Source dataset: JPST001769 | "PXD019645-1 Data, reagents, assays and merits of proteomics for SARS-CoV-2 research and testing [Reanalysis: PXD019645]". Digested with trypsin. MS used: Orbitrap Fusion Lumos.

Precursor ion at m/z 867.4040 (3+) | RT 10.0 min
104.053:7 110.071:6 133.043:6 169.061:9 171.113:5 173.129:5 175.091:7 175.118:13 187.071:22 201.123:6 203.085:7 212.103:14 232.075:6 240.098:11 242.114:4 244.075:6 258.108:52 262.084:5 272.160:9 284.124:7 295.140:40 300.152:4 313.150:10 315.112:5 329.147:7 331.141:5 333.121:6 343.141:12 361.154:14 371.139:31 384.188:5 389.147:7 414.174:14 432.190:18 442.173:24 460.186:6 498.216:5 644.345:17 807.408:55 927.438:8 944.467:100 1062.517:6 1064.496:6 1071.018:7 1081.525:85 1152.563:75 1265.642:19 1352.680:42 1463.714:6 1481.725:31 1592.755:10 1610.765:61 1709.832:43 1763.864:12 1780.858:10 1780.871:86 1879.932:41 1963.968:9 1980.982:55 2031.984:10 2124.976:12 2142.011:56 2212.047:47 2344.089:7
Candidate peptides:
#1 EGAMAC[+57.0215]TVAVEESIAHHYNNQIR | confident, 99%
PTMs: carbamidomethylation on C6
Monoisotopic mass: 2599.1908 Da
Explained intensity: 83%
Cleavages seen: 18 of 22
Precursor neutral mass: 2599.190 Da
Assignments: imm M = 104.05, imm H = 110.07, imm C(cam) = 133.04, b2-18 = 169.06, internal-VA = 171.11, internal-TV-28 = 173.13, internal-AM-28 = 175.09, y1 = 175.12, b2 = 187.07, internal-TV = 201.12, internal-AM = 203.09, internal-AC[+57.0215] = 232.08, b3-18 = 240.10, internal-C[+57.0215]T-18 = 244.08, b3 = 258.11, internal-C[+57.0215]T = 262.08, internal-TVA = 272.16, internal-AVE = 300.15, internal-AC[+57.0215]T-18 = 315.11, internal-GAMA = 331.14, internal-AC[+57.0215]T = 333.12, a4 = 361.15, b4-18 = 371.14, b4 = 389.15, a5 = 432.19, b5-18 = 442.17, b5 = 460.19, y5 = 644.35, y6 = 807.41, y7-17 = 927.44, y7 = 944.47, y8-17 = 1064.50, y18^2 = 1071.02, y8 = 1081.53, y9 = 1152.56, y10 = 1265.64, y11 = 1352.68, y12-18 = 1463.71, y12 = 1481.73, y13-18 = 1592.76, y13 = 1610.77, y14 = 1709.83, y15 = 1780.87, y16 = 1879.93, y17-17 = 1963.97, y17 = 1980.98, y19 = 2212.05